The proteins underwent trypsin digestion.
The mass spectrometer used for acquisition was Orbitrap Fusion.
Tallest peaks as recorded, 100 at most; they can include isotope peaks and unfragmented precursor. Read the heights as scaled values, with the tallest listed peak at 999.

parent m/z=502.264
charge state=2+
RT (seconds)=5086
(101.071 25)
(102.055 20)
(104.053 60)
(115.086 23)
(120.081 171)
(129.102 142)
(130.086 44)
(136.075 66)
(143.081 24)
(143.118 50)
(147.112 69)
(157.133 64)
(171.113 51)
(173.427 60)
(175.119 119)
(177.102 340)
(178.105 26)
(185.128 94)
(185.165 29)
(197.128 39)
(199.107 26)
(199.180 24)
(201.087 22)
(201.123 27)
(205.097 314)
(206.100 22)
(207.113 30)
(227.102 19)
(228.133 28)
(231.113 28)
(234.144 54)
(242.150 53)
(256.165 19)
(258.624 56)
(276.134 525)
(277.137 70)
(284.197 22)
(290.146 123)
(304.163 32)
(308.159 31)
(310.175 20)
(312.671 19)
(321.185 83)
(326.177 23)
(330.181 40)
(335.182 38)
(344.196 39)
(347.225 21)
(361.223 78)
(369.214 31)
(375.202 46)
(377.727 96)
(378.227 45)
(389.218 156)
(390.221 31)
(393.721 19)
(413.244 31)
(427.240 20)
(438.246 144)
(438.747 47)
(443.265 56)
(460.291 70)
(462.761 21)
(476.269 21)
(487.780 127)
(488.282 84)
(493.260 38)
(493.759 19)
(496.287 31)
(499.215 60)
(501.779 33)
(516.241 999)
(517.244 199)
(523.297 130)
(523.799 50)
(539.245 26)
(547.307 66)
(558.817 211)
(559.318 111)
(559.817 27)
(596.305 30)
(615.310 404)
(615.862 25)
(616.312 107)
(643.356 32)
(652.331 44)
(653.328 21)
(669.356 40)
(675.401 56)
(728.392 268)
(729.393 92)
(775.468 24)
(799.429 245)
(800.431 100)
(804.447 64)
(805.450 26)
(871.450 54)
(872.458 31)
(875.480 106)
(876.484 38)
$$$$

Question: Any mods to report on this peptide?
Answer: No, there is none to report.

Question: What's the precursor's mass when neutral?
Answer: Taking the proton mass 1.00728 off the m/z and then multiplying by 2 gives 1002.513 Da.

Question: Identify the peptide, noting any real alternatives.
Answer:
#1 GFALVPEDR: 0.99

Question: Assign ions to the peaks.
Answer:
  102.06 immonium E
  120.08 immonium F
  157.13 internal AL-CO
  175.12 y1
  177.10 a2
  178.11 a2 M+1
  185.13 internal AL
  197.13 internal VP
  199.11 internal PE-CO
  205.10 b2
  206.10 b2 M+1
  227.10 internal PE
  258.62 y4 2+
  276.13 b3
  277.14 b3 M+1
  284.20 internal ALV
  290.15 y2
  308.16 y5 2+
  361.22 a4
  389.22 b4
  390.22 b4 M+1
  493.26 precursor-H2O 2+
  493.76 precursor-H2O 2+ M+1
  499.22 y4-NH3
  516.24 y4
  517.24 y4 M+1
  615.31 y5
  616.31 y5 M+1
  728.39 y6
  729.39 y6 M+1
  799.43 y7
  800.43 y7 M+1

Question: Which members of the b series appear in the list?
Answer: b2, b3 and b4.